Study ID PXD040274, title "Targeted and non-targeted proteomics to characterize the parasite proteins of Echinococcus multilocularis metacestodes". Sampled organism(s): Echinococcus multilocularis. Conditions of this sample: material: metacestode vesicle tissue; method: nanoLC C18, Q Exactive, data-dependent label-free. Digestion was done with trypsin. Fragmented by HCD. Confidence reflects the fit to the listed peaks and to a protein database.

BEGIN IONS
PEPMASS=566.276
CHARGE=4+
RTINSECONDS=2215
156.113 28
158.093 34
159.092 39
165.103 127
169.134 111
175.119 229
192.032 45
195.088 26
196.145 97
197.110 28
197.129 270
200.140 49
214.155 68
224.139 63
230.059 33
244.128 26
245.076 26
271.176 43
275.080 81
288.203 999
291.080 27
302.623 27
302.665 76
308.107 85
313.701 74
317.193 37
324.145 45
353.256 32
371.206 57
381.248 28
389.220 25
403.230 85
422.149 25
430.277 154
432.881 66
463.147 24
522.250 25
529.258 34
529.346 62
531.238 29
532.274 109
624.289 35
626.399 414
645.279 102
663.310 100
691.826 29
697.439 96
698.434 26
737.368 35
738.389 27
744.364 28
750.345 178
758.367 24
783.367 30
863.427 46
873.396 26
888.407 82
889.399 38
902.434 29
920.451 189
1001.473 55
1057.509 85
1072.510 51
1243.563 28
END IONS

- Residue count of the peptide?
  18 residues.

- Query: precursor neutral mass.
  With 1.00728 as the proton mass, (m/z − 1.00728) × 4 = 2261.075 Da.

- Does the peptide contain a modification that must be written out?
  Yes: carbamidomethylation on C4.

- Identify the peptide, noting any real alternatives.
  QLFC(+57.02)NIDKWHGLSMEDIR
ID confidence: very high

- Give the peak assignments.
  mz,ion
158.093,y1-NH3
159.092,immonium W
175.119,y1
195.088,internal-HG
214.155,a2
224.139,b2-H2O
244.128,internal-DK
245.076,internal-ED
271.176,y2-NH3
275.080,internal-C(+57.02)N
288.203,y2
308.107,internal-FC(+57.02)
324.145,internal-WH
371.206,b3-H2O
389.220,b3
403.230,y3
422.149,internal-FC(+57.02)N
463.147,internal-SMED
529.258,y9++
531.238,b4-H2O
532.274,y4
645.279,b5-H2O
663.310,y5
750.345,y6
758.367,b6-H2O
863.427,y7
873.396,b7-H2O
902.434,y8-H2O
920.451,y8
1057.509,y9

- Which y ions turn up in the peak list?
  y1, y2, y3, y4, y5, y6, y7, y8 and y9.

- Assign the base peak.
  The identity of the m/z 288.203 peak is y2: the last 2 residues (IR), charge 1+.

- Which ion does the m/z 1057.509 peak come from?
  The identity of the m/z 1057.509 peak is y9: the last 9 residues (HGLSMEDIR), charge 1+.

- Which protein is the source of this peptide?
  Expressed protein (EmuJ_000301100, A0A068XXF5), residues 223 to 240.